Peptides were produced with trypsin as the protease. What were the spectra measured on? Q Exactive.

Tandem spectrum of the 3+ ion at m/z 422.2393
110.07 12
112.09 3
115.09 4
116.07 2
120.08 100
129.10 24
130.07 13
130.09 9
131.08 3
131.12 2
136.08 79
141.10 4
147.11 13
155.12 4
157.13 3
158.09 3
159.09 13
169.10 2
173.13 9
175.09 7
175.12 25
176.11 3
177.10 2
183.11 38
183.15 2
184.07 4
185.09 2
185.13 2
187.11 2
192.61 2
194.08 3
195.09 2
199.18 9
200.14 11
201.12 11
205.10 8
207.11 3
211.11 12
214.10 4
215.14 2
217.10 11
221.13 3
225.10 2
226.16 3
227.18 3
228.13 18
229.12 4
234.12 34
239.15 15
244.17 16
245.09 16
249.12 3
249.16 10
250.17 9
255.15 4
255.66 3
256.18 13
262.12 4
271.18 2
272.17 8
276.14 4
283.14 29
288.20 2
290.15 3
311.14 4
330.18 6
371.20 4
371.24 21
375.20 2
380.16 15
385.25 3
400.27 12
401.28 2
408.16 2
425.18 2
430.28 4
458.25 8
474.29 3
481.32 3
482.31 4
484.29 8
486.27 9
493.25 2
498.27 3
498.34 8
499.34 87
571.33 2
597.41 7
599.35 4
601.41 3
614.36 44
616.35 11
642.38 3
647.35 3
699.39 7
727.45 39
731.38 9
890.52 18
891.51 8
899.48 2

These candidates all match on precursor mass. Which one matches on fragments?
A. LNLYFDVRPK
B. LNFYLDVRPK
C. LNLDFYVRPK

B, i.e. LNFYLDVRPK.

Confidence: very high
Fragment matches:
immonium R-NH3: 112.09
immonium F: 120.08
y1-H2O: 129.10
y1-NH3: 130.09
immonium Y: 136.08
y1: 147.11
a2: 200.14
int. LD-CO: 201.12
b2-NH3: 211.11
y2-H2O: 226.16
b2: 228.13
int. LD: 229.12
int. NF-CO: 234.12
y2: 244.17
y4++: 250.17
int. VR: 256.18
int. NF: 262.12
int. FY-CO: 283.14
int. FY: 311.14
int. DVR: 371.20
b3: 375.20
y3: 400.27
int. NFY: 425.18
y4-H2O: 481.32
y4-NH3: 482.31
int. LDVR: 484.29
y4: 499.34
y5: 614.36
y6: 727.45
y7: 890.52